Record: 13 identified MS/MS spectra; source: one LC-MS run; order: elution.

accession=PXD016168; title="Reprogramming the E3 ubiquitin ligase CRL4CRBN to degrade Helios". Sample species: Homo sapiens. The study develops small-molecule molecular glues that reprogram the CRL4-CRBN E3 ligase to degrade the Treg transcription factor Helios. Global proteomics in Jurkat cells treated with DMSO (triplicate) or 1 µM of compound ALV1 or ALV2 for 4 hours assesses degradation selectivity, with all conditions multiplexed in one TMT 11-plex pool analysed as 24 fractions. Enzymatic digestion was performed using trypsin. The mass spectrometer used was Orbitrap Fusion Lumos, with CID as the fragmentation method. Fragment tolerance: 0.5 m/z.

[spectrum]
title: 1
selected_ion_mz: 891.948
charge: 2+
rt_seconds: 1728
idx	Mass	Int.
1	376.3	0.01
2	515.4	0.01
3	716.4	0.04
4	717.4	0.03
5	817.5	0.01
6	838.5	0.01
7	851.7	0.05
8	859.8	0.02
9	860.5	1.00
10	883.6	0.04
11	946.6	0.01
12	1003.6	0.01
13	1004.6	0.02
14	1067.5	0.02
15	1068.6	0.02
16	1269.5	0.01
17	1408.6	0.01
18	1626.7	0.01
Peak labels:
m/z 376.3: y1
m/z 1067.5: y7
m/z 716.4: b4
m/z 817.5: b5
m/z 946.6: b6
First choice: [TMT6plex]-IEEDTENM[Oxidation]AEK[TMT6plex]
Chance of being right: 0.90
Modified residues: a TMT 6/10/11-plex tag on the N-terminus, oxidation on M8 and a TMT 6/10/11-plex tag on K11 | Molecular formula: C68[13C]8H125N15[15N]2O29S | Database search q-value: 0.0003 | Protein: Vacuolar protein sorting-associated protein 37B (VPS37B, Q9H9H4) | Order not shown by the fragments: I1-D4, N7-E10

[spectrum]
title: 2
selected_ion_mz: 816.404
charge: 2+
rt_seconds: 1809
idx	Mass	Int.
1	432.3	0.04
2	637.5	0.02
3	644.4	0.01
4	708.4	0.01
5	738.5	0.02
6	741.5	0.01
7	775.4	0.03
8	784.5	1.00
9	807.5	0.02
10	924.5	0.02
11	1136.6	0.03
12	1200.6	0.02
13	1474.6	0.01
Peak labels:
m/z 637.5: y4
m/z 738.5: y5
m/z 924.5: y6
m/z 1200.6: y8
m/z 432.3: b2
m/z 708.4: b4
m/z 807.5: prec-18^2+
First choice: [TMT6plex]-SDM[Oxidation]EWTSSSK[TMT6plex]
Chance of being right: 0.90
Modified residues: a TMT 6/10/11-plex tag on the N-terminus, oxidation on M3 and a TMT 6/10/11-plex tag on K10 | Molecular formula: C63[13C]8H112N14[15N]2O25S | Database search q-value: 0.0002 | Protein: Helicase-like transcription factor (HLTF, Q14527) | Order not shown by the fragments: S1-D2, M3-E4, S7-K10

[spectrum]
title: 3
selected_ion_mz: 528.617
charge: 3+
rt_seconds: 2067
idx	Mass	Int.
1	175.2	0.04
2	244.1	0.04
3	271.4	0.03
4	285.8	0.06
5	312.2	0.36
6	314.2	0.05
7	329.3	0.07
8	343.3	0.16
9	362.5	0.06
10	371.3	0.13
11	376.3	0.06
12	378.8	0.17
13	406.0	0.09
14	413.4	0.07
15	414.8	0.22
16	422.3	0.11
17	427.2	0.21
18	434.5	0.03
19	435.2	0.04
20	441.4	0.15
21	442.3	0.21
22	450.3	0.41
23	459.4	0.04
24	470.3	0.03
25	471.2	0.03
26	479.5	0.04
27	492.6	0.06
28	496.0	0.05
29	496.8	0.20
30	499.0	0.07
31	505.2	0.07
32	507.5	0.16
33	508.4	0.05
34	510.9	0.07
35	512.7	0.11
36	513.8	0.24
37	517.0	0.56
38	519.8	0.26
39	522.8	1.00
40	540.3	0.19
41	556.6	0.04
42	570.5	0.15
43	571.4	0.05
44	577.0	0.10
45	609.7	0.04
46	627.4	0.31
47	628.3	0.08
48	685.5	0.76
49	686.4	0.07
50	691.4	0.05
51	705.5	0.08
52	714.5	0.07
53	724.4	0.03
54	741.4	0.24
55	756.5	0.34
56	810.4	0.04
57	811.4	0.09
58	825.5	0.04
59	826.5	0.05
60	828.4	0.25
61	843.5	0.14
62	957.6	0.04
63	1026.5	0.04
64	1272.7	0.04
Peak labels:
m/z 175.2: y1
m/z 312.2: y2
m/z 427.2: y3
m/z 540.3: y4
m/z 627.4: y5
m/z 314.2: y5^2+
m/z 741.4: y6
m/z 371.3: y6^2+
m/z 828.4: y7
m/z 414.8: y7^2+
m/z 450.3: y8^2+
m/z 507.5: y9^2+
m/z 329.3: b1
m/z 442.3: b2
m/z 685.5: b4
m/z 343.3: b4^2+
m/z 756.5: b5
m/z 378.8: b5^2+
m/z 843.5: b6
m/z 422.3: b6^2+
m/z 957.6: b7
m/z 479.5: b7^2+
m/z 1272.7: b10
m/z 705.5: b11^2+
m/z 724.4: y6-17
m/z 810.4: y7-18
m/z 441.4: y8-18^2+
m/z 825.5: b6-18
m/z 826.5: b6-17
m/z 470.3: b7-18^2+
m/z 513.8: b8-18^2+
m/z 570.5: b3 or b9-18^2+
m/z 686.4: b4 13C
First choice: [TMT6plex]-VLQDASNSIDHR
Chance of being right: 0.99
Modified residues: a TMT 6/10/11-plex tag on the N-terminus | Molecular formula: C63[13C]4H111N20[15N]O23 | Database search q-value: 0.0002 | Protein: G-protein-signaling modulator 2 (GPSM2, P81274) | Order not shown by the fragments: none

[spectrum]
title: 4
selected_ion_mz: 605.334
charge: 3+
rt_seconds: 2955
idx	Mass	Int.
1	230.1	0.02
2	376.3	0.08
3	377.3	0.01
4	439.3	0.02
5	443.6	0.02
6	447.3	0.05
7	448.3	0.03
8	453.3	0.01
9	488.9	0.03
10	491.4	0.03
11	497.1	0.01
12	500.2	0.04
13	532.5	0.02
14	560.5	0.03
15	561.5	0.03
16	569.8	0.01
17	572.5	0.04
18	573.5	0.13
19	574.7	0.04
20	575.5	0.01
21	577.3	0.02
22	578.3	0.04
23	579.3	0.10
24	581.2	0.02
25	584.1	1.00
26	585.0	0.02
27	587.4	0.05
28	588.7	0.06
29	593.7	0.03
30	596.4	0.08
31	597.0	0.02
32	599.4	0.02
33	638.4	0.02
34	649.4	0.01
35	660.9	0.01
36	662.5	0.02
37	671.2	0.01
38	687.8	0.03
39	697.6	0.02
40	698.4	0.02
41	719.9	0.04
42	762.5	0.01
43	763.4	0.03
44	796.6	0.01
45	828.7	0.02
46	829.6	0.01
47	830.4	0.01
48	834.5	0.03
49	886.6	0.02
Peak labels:
m/z 376.3: y1
m/z 491.4: y2
m/z 488.9: b6^2+
m/z 719.9: b10^2+
m/z 377.3: y1 13C
First choice: [TMT6plex]-YRENIASLM[Oxidation]DK[TMT6plex]
Chance of being right: 0.90
Modified residues: a TMT 6/10/11-plex tag on the N-terminus, oxidation on M9 and a TMT 6/10/11-plex tag on K11 | Molecular formula: C73[13C]8H134N18[15N]2O24S | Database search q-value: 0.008 | Protein: Serine/threonine-protein kinase VRK1 (VRK1, Q99986) | Order not shown by the fragments: Y1-A6, S7-M9

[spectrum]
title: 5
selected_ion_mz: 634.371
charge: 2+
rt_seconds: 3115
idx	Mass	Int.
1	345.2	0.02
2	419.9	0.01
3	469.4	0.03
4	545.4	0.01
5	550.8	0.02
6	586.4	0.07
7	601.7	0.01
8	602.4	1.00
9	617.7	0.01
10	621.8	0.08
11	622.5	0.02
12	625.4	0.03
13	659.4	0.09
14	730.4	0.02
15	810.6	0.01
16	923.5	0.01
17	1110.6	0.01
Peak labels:
m/z 345.2: b1
m/z 545.4: b3
m/z 625.4: prec-18^2+
First choice: [TMT6plex]-DLSLSM[Oxidation]K[TMT6plex]
Chance of being right: 0.90
Modified residues: a TMT 6/10/11-plex tag on the N-terminus, oxidation on M6 and a TMT 6/10/11-plex tag on K7 | Molecular formula: C49[13C]8H100N10[15N]2O17S | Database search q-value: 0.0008 | Order not shown by the fragments: L2-S3, L4-K7

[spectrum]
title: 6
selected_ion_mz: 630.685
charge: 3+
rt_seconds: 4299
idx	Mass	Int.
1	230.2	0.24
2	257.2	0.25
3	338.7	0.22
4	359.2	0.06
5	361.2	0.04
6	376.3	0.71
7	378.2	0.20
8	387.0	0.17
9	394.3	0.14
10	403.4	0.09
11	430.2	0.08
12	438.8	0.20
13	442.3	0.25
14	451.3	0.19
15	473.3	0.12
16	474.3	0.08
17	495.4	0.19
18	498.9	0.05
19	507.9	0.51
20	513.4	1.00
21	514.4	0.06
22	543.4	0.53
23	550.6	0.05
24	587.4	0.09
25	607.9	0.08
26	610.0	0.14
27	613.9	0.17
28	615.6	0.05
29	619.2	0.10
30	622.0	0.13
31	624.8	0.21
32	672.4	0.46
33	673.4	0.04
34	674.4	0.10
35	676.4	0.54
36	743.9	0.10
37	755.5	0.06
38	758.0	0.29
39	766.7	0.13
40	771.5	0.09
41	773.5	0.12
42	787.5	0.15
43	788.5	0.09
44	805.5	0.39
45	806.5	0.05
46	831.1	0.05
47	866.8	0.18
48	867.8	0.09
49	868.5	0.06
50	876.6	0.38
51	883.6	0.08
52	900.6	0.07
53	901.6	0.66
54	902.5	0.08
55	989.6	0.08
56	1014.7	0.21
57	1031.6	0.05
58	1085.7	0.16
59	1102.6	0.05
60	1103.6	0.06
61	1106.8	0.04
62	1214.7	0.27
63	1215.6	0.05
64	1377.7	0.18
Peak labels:
m/z 376.3: y1
m/z 513.4: y2
m/z 257.2: y2^2+
m/z 676.4: y3
m/z 338.7: y3^2+
m/z 805.5: y4
m/z 403.4: y4^2+
m/z 876.6: y5
m/z 438.8: y5^2+
m/z 989.6: y6
m/z 610.0: y8^2+
m/z 674.4: y9^2+
m/z 766.7: y11^2+
m/z 359.2: b1
m/z 430.2: b2
m/z 672.4: b4
m/z 773.5: b5
m/z 901.6: b6
m/z 451.3: b6^2+
m/z 1014.7: b7
m/z 507.9: b7^2+
m/z 1085.7: b8
m/z 1214.7: b9
m/z 607.9: b9^2+
m/z 1377.7: b10
m/z 787.5: y4-18
m/z 755.5: b5-18
m/z 883.6: b6-18
m/z 442.3: b6-18^2+
m/z 498.9: b7-18^2+
m/z 495.4: y6^2+ or y2-18
m/z 543.4: b3 or b8^2+
m/z 624.8: prec-18^3+
m/z 514.4: y2 13C
m/z 673.4: b4 13C
m/z 806.5: y4 13C
m/z 902.5: b6 13C
m/z 1215.6: b9 13C
First choice: [TMT6plex]-EAIETQLAEYHK[TMT6plex]
Chance of being right: 0.99
Modified residues: a TMT 6/10/11-plex tag on the N-terminus and a TMT 6/10/11-plex tag on K12 | Molecular formula: C79[13C]8H138N18[15N]2O26 | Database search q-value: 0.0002 | Protein: Kinetochore protein NDC80 homolog (NDC80, O14777) | Order not shown by the fragments: none

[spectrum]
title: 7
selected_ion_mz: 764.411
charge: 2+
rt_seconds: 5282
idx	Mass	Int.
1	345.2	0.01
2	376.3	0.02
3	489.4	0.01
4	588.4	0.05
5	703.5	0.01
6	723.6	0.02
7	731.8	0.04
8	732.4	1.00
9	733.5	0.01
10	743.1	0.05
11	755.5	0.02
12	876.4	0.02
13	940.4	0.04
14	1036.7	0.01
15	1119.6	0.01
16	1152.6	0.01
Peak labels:
m/z 376.3: y1
m/z 489.4: y2
m/z 588.4: y3
m/z 345.2: b1
m/z 940.4: b6
m/z 1152.6: b8
First choice: [TMT6plex]-DM[Oxidation]FGEDVLK[TMT6plex]
Chance of being right: 0.90
Modified residues: a TMT 6/10/11-plex tag on the N-terminus, oxidation on M2 and a TMT 6/10/11-plex tag on K9 | Molecular formula: C62[13C]8H112N12[15N]2O21S | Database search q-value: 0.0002 | Protein: GTPase IMAP family member 1 (GIMAP1, Q8WWP7) | Order not shown by the fragments: M2-D6

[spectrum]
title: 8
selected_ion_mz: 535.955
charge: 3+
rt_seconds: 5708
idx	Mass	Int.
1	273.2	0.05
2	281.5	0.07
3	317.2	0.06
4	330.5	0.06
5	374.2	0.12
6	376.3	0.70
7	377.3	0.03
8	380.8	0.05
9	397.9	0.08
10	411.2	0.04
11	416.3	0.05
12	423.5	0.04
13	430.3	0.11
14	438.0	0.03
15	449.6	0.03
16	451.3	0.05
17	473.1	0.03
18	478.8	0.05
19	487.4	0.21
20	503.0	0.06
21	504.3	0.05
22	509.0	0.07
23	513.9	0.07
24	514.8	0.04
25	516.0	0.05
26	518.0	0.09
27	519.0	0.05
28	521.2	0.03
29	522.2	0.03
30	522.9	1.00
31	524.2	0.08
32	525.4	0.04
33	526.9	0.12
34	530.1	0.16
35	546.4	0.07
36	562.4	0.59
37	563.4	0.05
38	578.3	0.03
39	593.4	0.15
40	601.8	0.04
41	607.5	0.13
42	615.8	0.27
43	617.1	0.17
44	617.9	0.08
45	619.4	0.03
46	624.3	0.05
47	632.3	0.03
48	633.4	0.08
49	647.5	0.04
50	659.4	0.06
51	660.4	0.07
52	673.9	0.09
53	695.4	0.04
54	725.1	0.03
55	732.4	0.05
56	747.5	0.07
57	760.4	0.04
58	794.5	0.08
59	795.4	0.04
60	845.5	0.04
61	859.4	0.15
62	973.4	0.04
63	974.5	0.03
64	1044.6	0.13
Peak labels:
m/z 376.3: y1
m/z 562.4: y2
m/z 633.4: y3
m/z 747.5: y4
m/z 374.2: y4^2+
m/z 607.5: y8^2+
m/z 760.4: b4
m/z 859.4: b5
m/z 430.3: b5^2+
m/z 973.4: b6
m/z 487.4: b6^2+
m/z 1044.6: b7
m/z 522.9: b7^2+
m/z 615.8: b8^2+
m/z 530.1: prec-18^3+
m/z 377.3: y1 13C
m/z 563.4: y2 13C
m/z 974.5: b6 13C
First choice: [TMT6plex]-YM[Oxidation]YGVNAWK[TMT6plex]
Chance of being right: 0.99
Modified residues: a TMT 6/10/11-plex tag on the N-terminus, oxidation on M2 and a TMT 6/10/11-plex tag on K9 | Molecular formula: C70[13C]8H114N14[15N]2O18S | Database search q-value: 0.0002 | Protein: Zinc finger MYM-type protein 4 (ZMYM4, Q5VZL5) | Order not shown by the fragments: M2-G4

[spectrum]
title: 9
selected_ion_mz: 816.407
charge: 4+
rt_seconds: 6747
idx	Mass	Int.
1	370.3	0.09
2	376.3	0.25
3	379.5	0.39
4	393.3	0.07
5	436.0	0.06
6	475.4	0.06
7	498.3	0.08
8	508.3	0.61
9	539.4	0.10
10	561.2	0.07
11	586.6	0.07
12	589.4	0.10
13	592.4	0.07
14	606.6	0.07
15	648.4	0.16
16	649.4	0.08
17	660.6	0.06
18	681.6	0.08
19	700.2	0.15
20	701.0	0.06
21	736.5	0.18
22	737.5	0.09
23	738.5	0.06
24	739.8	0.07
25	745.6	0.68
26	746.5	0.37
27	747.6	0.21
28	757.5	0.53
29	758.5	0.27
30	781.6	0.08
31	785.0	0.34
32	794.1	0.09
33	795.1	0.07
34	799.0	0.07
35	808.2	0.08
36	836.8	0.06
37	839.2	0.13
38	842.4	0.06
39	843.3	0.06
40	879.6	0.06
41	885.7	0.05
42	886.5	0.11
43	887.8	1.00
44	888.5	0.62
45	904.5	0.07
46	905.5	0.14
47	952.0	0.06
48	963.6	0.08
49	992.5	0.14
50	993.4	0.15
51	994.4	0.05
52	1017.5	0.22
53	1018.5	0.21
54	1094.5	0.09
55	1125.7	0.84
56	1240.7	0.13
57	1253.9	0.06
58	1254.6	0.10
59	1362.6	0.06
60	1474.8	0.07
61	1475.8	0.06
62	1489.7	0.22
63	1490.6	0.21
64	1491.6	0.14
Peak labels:
m/z 376.3: y1
m/z 475.4: y2
m/z 589.4: y3
m/z 660.6: y4
m/z 757.5: y5
m/z 379.5: y5^2+
m/z 436.0: y6^2+
m/z 606.6: y9^2+
m/z 839.2: y14^2+
m/z 887.8: y15^2+
m/z 561.2: b3
m/z 648.4: b4
m/z 905.5: b6
m/z 992.5: b7
m/z 1489.7: b12
m/z 794.1: b13^2+
m/z 842.4: b14^2+
m/z 1253.9: b22^2+
m/z 1474.8: y12-18
m/z 781.6: y13-18^2+
m/z 785.0: b13-18^2+
m/z 1017.5: b18-18^2+
m/z 745.6: b12^2+ or b5
m/z 649.4: b4 13C
m/z 758.5: y5 13C
m/z 1490.6: b12 13C
First choice: [TMT6plex]-MAESPC[Carbamidomethyl]SPSGQQPPSPPSPDELPANVK[TMT6plex]
Chance of being right: 0.99
Modified residues: a TMT 6/10/11-plex tag on the N-terminus, carbamidomethylation on C6 and a TMT 6/10/11-plex tag on K27 | Molecular formula: C134[13C]8H226N34[15N]2O47S2 | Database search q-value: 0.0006 | Protein: Protein scribble homolog (SCRIB, Q14160) | Order not shown by the fragments: M1-E3, P5-C6, P8-Q12, S15-S18, P19-E21

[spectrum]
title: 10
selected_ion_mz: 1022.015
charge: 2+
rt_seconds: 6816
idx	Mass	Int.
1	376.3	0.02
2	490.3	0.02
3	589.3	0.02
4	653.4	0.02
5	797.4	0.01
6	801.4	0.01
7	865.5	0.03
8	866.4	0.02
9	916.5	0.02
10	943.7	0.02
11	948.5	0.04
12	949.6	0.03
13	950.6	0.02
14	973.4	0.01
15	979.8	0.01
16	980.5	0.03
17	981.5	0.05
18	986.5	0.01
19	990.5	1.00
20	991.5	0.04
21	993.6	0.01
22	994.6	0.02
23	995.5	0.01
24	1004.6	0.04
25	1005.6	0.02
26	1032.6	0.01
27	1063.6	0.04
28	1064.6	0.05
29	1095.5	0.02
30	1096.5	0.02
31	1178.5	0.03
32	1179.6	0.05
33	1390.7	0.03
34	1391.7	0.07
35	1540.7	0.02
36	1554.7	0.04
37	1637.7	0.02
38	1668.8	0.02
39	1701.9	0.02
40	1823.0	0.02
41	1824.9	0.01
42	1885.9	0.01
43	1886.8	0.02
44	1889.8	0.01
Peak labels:
m/z 376.3: y1
m/z 948.5: y6
m/z 1063.6: y7
m/z 1178.5: y8
m/z 1390.7: y10
m/z 490.3: b2
m/z 653.4: b3
m/z 865.5: b5
m/z 980.5: b6
m/z 1095.5: b7
m/z 949.6: y6 13C
First choice: [TMT6plex]-LM[Oxidation]YPDDDEAMLQK[TMT6plex]
Chance of being right: 0.90
Modified residues: a TMT 6/10/11-plex tag on the N-terminus, oxidation on M2 and a TMT 6/10/11-plex tag on K13 | Molecular formula: C83[13C]8H145N17[15N]2O29S2 | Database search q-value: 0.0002 | Protein: Ankyrin repeat and LEM domain-containing protein 2 (ANKLE2, Q86XL3) | Order not shown by the fragments: L1-M2, P4-D5, E8-Q12

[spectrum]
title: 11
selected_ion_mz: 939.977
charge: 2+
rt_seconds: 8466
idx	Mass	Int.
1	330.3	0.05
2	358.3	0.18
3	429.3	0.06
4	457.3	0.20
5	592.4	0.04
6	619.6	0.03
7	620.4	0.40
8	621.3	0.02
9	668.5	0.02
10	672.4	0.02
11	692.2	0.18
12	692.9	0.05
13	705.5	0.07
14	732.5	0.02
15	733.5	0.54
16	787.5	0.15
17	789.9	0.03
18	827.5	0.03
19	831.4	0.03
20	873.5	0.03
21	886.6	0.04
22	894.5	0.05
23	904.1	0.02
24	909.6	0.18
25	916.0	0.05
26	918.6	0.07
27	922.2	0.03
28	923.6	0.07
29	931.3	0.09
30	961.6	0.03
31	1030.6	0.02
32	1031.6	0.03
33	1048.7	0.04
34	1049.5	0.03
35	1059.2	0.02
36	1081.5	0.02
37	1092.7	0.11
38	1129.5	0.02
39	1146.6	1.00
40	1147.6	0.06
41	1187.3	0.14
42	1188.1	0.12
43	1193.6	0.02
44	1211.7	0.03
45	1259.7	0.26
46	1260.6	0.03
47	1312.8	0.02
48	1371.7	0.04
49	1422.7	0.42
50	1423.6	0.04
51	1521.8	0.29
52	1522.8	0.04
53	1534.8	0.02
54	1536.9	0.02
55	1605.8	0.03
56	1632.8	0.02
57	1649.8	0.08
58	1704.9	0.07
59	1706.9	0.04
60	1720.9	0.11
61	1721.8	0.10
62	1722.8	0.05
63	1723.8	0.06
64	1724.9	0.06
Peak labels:
m/z 668.5: y5
m/z 831.4: y6
m/z 918.6: y7
m/z 1146.6: y9
m/z 1259.7: y10
m/z 1422.7: y11
m/z 1521.8: y12
m/z 358.3: b1
m/z 457.3: b2
m/z 620.4: b3
m/z 733.5: b4
m/z 961.6: b6
m/z 1048.7: b7
m/z 1211.7: b8
m/z 1371.7: b9
m/z 1534.8: b10
m/z 1605.8: b11
m/z 1704.9: b12
m/z 1129.5: y9-17
m/z 1030.6: b7-18
m/z 1193.6: b8-18
m/z 330.3: a1
m/z 429.3: a2
m/z 592.4: a3
m/z 705.5: a4
m/z 931.3: prec-18^2+
m/z 621.3: b3 13C
m/z 1147.6: y9 13C
m/z 1260.6: y10 13C
m/z 1423.6: y11 13C
m/z 1522.8: y12 13C
First choice: [TMT6plex]-QVYLPMSYC[Carbamidomethyl]YAVR
Chance of being right: 0.99
Modified residues: a TMT 6/10/11-plex tag on the N-terminus and carbamidomethylation on C9 | Molecular formula: C83[13C]4H132N19[15N]O22S2 | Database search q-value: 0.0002 | Protein: Lanosterol synthase (LSS, P48449) | Order not shown by the fragments: P5-M6

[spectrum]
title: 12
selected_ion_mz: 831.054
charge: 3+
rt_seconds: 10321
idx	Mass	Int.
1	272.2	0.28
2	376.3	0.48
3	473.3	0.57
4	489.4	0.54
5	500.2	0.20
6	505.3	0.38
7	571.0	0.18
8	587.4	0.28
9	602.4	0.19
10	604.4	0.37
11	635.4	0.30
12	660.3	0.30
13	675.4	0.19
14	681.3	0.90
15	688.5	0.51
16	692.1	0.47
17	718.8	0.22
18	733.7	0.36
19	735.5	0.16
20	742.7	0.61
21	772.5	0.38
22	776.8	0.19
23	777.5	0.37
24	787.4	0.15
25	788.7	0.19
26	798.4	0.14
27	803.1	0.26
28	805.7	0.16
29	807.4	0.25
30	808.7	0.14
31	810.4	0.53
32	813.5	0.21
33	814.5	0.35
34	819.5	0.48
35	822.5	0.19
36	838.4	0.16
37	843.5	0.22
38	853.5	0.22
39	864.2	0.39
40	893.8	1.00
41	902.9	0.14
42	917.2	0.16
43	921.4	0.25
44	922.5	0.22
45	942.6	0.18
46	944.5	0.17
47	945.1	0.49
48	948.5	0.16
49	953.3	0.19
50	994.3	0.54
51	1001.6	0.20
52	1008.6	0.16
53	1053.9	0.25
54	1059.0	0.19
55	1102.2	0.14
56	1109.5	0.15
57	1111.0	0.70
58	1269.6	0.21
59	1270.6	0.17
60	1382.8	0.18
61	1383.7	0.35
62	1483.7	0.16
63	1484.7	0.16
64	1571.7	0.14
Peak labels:
m/z 272.2: y2
m/z 500.2: y5
m/z 660.3: y6
m/z 807.4: y7
m/z 864.2: y8
m/z 921.4: y9
m/z 1008.6: y10
m/z 1109.5: y11
m/z 735.5: b5
m/z 571.0: b8^2+
m/z 1269.6: b9
m/z 635.4: b9^2+
m/z 1382.8: b10
m/z 692.1: b10^2+
m/z 1483.7: b11
m/z 742.7: b11^2+
m/z 814.5: b13^2+
m/z 1053.9: b18^2+
m/z 776.8: b12-18^2+
m/z 805.7: y15^2+ or b13-18^2+
m/z 1270.6: b9 13C
m/z 1484.7: b11 13C
First choice: [TMT6plex]-GFSDVFEEEITSGGFC[Carbamidomethyl]GGNPR
Chance of being right: 0.90
Modified residues: a TMT 6/10/11-plex tag on the N-terminus and carbamidomethylation on C16 | Molecular formula: C105[13C]4H160N27[15N]O37S | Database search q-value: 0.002 | Protein: DENN domain-containing protein 1B (DENND1B, Q6P3S1) | Order not shown by the fragments: G1-V5, F6-E8, P20-R21

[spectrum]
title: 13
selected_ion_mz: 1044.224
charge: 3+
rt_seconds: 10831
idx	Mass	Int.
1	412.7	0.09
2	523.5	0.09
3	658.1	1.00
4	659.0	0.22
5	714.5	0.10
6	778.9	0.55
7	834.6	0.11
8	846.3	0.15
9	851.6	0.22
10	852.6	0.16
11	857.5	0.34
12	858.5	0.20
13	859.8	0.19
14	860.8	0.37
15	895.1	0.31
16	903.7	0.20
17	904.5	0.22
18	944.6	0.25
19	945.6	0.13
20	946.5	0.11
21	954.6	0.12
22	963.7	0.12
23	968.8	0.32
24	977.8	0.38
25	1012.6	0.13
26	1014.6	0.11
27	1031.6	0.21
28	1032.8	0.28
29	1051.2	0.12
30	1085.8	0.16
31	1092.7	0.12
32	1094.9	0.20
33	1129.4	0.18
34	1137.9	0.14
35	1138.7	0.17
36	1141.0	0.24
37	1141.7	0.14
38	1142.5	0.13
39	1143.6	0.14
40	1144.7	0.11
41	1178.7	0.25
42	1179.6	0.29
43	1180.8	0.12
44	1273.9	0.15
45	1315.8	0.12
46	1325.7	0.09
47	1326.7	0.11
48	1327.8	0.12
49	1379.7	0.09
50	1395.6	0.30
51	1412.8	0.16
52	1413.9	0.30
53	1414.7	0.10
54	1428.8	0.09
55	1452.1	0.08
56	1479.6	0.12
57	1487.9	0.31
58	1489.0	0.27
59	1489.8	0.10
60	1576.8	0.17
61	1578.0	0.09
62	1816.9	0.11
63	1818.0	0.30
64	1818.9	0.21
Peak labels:
m/z 857.5: y8
m/z 944.6: y9
m/z 1031.6: y10
m/z 1178.7: y11
m/z 1325.7: y12
m/z 1412.8: y13
m/z 1816.9: y16
m/z 1141.0: y21^2+
m/z 851.6: b6
m/z 523.5: b8^2+
m/z 658.1: b11^2+
m/z 714.5: b12^2+
m/z 778.9: b13^2+
m/z 903.7: b15^2+
m/z 1137.9: b19^2+
m/z 1014.6: y10-17
m/z 834.6: b6-17
m/z 858.5: y8 13C
m/z 945.6: y9 13C
First choice: [TMT6plex]-LSRPPAPPPGDLQYSFFSSPSLANSIR
Chance of being right: 0.90
Modified residues: a TMT 6/10/11-plex tag on the N-terminus | Molecular formula: C140[13C]4H221N36[15N]O41 | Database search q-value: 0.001 | Protein: Transcription factor Gibbin (AHDC1, Q5TGY3) | Order not shown by the fragments: L1-A6, P9-D11, P20-R27